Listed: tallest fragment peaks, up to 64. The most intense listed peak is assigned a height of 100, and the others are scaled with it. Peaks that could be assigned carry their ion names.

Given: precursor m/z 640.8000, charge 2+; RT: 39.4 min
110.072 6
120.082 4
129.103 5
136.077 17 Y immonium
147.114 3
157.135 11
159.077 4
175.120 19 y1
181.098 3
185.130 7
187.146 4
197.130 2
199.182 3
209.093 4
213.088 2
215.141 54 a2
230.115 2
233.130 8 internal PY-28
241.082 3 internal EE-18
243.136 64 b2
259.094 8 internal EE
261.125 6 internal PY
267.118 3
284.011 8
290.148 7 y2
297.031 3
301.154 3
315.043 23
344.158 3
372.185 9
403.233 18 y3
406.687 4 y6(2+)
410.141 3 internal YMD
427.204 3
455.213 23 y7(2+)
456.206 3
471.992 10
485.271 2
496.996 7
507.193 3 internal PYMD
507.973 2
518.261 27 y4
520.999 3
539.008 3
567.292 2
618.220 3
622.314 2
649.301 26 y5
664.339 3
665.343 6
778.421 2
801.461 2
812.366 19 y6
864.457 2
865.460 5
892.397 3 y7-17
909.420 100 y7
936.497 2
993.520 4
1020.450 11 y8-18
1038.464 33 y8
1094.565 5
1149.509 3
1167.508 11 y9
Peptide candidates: {"IEEPYMDIDR": "confident, 99%"}
PTMs: none | Elemental formula: C55H85N13O20S | Backbone bonds with an ion: 9 of 9 | Precursor neutral mass: 1279.585 Da | Order taken from the database: none

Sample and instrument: The sample derives from Homo sapiens. Fragmentation | HCD.